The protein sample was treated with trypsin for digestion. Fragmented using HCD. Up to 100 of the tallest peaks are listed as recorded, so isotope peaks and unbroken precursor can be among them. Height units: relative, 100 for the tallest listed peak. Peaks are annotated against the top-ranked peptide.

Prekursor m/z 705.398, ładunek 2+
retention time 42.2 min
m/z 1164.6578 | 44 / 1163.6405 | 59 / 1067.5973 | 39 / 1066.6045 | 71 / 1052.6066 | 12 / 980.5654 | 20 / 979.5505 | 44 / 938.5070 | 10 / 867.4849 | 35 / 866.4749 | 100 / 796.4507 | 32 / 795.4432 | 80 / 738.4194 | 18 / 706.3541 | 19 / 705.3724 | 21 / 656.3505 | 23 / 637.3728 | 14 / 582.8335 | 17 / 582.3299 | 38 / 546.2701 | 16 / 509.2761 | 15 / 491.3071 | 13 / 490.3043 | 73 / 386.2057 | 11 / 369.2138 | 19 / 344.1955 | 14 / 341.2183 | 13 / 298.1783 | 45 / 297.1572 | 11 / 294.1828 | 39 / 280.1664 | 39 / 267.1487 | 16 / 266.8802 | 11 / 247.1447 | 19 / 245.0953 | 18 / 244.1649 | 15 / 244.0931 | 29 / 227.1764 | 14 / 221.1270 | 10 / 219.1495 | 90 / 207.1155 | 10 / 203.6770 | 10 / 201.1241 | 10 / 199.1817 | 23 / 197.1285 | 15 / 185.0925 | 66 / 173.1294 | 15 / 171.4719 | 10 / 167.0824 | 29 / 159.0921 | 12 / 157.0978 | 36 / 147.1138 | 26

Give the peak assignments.
147.1138: y1 +K
294.1828: y2 +F
490.3043: y4 +PV
637.3728: y5 +F
738.4194: y6 +T
795.4432: y7 +G
866.4749: y8 +A
979.5505: y9 +L
1066.6045: y10 +S
1163.6405: y11 +P
582.3299: y11^2+
247.1447: b2 +VF
344.1955: b3 +P
219.1495: a2
157.0978: PS-CO internal
167.0824: PS-H2O internal
173.1294: SL-CO internal
185.0925: PS internal
197.1285: PV internal
201.1241: SL internal
280.1664: PSL-H2O internal
298.1783: PSL internal
369.2138: PSLA internal
491.3071: y4 isotope
582.8335: y11^2+ isotope
796.4507: y7 isotope
867.4849: y8 isotope

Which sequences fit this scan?
1. VFPSLAGTFPVFK (99%)

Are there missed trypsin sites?
Zero.